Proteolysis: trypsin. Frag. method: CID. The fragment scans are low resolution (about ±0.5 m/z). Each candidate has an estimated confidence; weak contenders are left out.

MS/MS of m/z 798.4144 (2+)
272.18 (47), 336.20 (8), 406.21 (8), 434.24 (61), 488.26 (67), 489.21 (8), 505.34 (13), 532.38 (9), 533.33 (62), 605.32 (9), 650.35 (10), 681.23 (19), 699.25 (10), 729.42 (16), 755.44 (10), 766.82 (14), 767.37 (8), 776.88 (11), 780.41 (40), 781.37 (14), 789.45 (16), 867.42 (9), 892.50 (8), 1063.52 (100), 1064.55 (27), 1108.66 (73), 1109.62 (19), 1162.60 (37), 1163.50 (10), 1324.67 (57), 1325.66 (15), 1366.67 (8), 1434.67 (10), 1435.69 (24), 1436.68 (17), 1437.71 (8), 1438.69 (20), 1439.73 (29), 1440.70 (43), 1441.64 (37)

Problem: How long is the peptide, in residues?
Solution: A total of 11 residues.

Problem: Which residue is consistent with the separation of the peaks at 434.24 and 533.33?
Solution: Taking the difference yields 99.09, in agreement with valine (V), residue mass 99.07.

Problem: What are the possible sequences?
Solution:
* (tmtpro)-EVPVYTDSEPR, probability 99%

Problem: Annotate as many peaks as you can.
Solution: 272.18: y2; 488.26: y4; 867.42: y7; 1063.52: y9; 532.38: y9(2+); 1162.60: y10; 434.24: b1; 533.33: b2; 729.42: b4; 892.50: b5; 1108.66: b7; 1324.67: b9; 406.21: a1; 505.34: a2; 789.45: precursor-H2O(2+); 489.21: y4 iso1; 1064.55: y9 iso1; 1109.62: b7 iso1; 1163.50: y10 iso1; 1325.66: b9 iso1

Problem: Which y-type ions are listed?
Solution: y2, y4, y7, y9 and y10.

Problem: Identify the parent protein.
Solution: Constitutive coactivator of peroxisome proliferator-activated receptor gamma (FAM120B, Q96EK7), residues 364 to 374.